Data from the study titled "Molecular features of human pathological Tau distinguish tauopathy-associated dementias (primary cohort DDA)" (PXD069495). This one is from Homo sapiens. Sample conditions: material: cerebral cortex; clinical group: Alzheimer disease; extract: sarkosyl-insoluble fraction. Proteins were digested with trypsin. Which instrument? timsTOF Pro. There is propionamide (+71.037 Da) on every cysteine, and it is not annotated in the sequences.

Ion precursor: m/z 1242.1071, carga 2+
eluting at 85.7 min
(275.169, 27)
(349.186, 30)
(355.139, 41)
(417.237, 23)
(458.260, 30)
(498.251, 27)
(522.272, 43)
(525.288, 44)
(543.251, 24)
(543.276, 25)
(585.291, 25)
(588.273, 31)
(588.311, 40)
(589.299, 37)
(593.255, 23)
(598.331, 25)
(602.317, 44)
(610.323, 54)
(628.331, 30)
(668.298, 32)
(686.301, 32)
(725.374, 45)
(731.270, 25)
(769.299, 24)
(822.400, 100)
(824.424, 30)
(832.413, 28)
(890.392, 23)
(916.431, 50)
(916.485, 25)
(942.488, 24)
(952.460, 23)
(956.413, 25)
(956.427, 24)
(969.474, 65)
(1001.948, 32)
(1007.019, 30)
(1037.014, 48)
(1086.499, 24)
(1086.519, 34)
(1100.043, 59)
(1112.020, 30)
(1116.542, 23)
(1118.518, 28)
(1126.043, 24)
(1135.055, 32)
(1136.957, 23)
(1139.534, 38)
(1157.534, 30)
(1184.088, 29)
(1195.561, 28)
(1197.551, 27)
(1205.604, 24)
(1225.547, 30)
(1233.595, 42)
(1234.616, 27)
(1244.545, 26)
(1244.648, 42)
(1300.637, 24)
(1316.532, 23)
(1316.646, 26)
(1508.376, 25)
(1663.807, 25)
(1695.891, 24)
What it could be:
#1 LTAGEACAQGLVTEVFPDSTFQK 90%
Modified residues: only the fixed ones | Molecular formula: C109H171N27O37S | Theoretical neutral mass: 2482.2050 Da | Precursor error: -2.2 ppm | Explained intensity: 25% | From protein: Enoyl-CoA delta isomerase 2 (ECI2, O75521) | Protein's organism: Homo sapiens | Measured neutral mass: 2482.200 Da | Residues whose order the peaks leave open: L1-T2, A3-A6, C7-A8, G10-L11, V12-V15, P17-D18, S19-F21, Q22-K23
Labelled peaks:
(275.169, 27) y2+
(349.186, 30) ?
(355.139, 41) ?
(417.237, 23) ?
(458.260, 30) ?
(498.251, 27) ?
(522.272, 43) ?
(525.288, 44) ?
(543.251, 24) ?
(543.276, 25) b6+
(585.291, 25) ?
(588.273, 31) ?
(588.311, 40) ?
(589.299, 37) ?
(593.255, 23) ?
(598.331, 25) ?
(602.317, 44) ?
(610.323, 54) y5+
(628.331, 30) ?
(668.298, 32) ?
(686.301, 32) ?
(725.374, 45) ?
(731.270, 25) ?
(769.299, 24) ?
(822.400, 100) y7+
(824.424, 30) ?
(832.413, 28) ?
(890.392, 23) ?
(916.431, 50) b9+
(916.485, 25) ?
(942.488, 24) ?
(952.460, 23) y8-NH3+
(956.413, 25) b10-NH3+
(956.427, 24) ?
(969.474, 65) y8+
(1001.948, 32) ?
(1007.019, 30) ?
(1037.014, 48) ?
(1086.499, 24) ?
(1086.519, 34) b11+
(1100.043, 59) ?
(1112.020, 30) ?
(1116.542, 23) ?
(1118.518, 28) ?
(1126.043, 24) y21-H2O++
(1135.055, 32) y21++
(1136.957, 23) ?
(1139.534, 38) ?
(1157.534, 30) ?
(1184.088, 29) ?
(1195.561, 28) ?
(1197.551, 27) ?
(1205.604, 24) ?
(1225.547, 30) ?
(1233.595, 42) prec-NH3++
(1234.616, 27) ?
(1244.545, 26) ?
(1244.648, 42) ?
(1300.637, 24) ?
(1316.532, 23) ?
(1316.646, 26) ?
(1508.376, 25) ?
(1663.807, 25) ?
(1695.891, 24) y15+